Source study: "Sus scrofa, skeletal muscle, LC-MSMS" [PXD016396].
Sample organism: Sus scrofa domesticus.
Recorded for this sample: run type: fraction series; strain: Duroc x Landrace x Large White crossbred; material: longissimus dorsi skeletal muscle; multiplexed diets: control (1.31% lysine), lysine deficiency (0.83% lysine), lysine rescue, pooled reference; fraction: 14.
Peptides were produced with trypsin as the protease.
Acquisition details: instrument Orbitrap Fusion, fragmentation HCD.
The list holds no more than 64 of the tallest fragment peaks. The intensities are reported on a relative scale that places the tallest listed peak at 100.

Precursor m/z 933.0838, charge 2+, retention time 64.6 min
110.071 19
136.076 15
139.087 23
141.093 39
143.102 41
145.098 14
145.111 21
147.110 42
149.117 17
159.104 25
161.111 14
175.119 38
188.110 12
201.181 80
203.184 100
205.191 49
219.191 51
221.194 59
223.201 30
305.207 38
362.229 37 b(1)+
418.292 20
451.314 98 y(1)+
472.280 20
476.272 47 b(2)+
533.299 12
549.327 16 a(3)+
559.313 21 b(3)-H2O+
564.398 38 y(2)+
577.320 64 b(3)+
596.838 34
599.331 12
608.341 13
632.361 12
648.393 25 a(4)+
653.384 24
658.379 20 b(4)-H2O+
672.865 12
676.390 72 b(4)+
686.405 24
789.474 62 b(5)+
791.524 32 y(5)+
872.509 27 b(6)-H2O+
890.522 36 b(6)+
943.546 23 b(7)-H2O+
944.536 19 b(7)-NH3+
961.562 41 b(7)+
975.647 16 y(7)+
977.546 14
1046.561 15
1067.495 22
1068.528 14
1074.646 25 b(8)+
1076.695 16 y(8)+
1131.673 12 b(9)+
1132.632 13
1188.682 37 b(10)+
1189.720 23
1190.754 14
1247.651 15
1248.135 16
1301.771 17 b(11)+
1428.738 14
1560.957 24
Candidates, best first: {"[+304.2054]-GNTVLTALGGILK[+304.2054]": 0.99}
Chemical formula: C70[13C]14H149N21[15N]2O23
Mass error: -4.1 ppm
Matched intensity: 42%
Bond coverage: 12 of 12
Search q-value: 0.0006
Observed mass: 1864.153 Da
Cleavage: one end was not made by the enzyme